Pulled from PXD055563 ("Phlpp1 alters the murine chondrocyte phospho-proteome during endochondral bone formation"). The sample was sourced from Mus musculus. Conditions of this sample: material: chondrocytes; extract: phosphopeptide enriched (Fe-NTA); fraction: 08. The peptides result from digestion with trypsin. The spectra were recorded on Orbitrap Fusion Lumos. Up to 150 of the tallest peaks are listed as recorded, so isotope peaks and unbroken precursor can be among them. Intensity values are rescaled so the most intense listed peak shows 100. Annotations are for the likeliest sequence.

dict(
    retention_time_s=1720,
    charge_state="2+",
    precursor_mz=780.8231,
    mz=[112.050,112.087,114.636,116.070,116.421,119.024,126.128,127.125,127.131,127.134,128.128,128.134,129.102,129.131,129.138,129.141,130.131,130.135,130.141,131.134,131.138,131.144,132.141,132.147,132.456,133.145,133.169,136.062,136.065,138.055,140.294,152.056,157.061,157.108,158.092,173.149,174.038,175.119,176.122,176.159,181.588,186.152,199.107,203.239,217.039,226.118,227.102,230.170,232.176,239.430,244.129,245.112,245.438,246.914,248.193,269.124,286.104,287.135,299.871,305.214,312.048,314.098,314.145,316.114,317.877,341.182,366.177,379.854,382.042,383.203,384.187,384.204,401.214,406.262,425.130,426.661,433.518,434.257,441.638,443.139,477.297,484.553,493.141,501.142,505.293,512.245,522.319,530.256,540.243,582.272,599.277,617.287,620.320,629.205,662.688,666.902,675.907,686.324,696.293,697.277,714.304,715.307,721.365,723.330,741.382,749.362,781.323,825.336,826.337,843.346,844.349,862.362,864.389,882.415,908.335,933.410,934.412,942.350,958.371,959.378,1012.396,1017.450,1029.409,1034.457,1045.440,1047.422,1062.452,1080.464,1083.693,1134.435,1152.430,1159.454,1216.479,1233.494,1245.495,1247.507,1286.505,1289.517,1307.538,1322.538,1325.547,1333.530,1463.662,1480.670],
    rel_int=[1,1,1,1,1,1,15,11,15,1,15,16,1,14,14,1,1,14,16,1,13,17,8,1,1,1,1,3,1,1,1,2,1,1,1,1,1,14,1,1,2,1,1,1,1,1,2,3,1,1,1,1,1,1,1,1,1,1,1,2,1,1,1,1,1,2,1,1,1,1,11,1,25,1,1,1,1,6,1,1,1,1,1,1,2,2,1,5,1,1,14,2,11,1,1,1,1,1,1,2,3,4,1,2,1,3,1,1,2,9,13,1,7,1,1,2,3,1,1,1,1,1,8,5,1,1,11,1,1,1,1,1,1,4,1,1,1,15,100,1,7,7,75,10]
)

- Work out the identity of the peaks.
  - y1, 175.119
- y3, 401.214
- y4, 530.256
- b1, 434.257
- b2, 505.293
- b3, 620.320
- b4, 749.362
- b5, 864.389
- y1-H2O, 157.108
- y1-NH3, 158.092
- y2-NH3, 287.135
- y3-H2O, 383.203
- y3-NH3, 384.187
- y4-H2O, 512.245
- y5-H3PO4, 599.277
- y6-H3PO4, 714.304
- y7-H3PO4, 843.346
- y8-H3PO4, 958.371
- y9-H3PO4, 1029.409
- b6-H3PO4, 933.410
- b7-H3PO4, 1062.452
- a1, 406.262
- a2, 477.297
- a4, 721.365
- ADE internal, 316.114
- R-NH3 immonium, 112.087
- tag ion, 305.214
- reporter ion, 126.128
- reporter ion, 127.125
- reporter ion, 127.131
- reporter ion, 127.134
- reporter ion, 128.128
- reporter ion, 128.134
- reporter ion, 129.131
- reporter ion, 129.138
- reporter ion, 129.141
- reporter ion, 130.131
- reporter ion, 130.135
- reporter ion, 130.141
- reporter ion, 131.134
- reporter ion, 131.138
- reporter ion, 131.144
- reporter ion, 132.141
- reporter ion, 132.147
- reporter ion, 133.145
- y1 iso1, 176.122
- y8-H3PO4 iso1, 959.378

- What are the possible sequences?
  [+304.2071]-EADEDS[+79.9663]EPER [0.99]

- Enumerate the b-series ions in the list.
  b1, b2, b3, b4 and b5.